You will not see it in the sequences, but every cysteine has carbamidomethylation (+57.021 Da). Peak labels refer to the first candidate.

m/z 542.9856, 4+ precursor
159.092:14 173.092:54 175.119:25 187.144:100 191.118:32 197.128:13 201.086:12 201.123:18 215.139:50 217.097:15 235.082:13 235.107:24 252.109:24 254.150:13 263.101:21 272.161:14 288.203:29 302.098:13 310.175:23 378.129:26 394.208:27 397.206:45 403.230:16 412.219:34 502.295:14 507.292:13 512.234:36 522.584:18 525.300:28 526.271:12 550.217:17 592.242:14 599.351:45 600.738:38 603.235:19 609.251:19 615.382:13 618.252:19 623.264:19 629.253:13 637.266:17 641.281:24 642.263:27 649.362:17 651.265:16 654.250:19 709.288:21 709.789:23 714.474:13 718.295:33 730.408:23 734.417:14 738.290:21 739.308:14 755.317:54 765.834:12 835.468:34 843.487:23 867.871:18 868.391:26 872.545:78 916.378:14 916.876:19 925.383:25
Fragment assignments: y2+ 310.175; y3+ 397.206; y4+ 512.234; y5+ 641.281; y6+ 755.317; y10++ 618.252; y12++ 718.295; y15++ 867.871; y16++ 925.383; b2+ 173.092; b5+ 550.217; y5-H2O+ 623.264; y6-NH3+ 738.290; y10-H2O++ 609.251; y12-H2O++ 709.288; y12-NH3++ 709.789; y13-H2O++ 765.834; y16-H2O++ 916.378; y16-NH3++ 916.876; b6-H2O+ 603.235; int. DDA 302.098; int. FDD 378.129
Call: TAFDDAIAELDTLNEDSYK, carrying a calcium ion in place of two protons (+37.947 Da) at an undetermined site
Confidence: probable, 90%
Protein: 14-3-3 protein gamma (Ywhag, P61982)
Residues: 199-217
Observed mass: 2167.913 Da

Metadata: The sample comes from Mus musculus. Conditions of this sample: material: whole brain; genotype: microglia-specific Grb2 knockout (Cx3cr1-Cre Grb2 fl/fl); health: hydrocephalus. For digestion, trypsin was used. The mass spectrometer used was Q Exactive Plus, with HCD as the fragmentation method.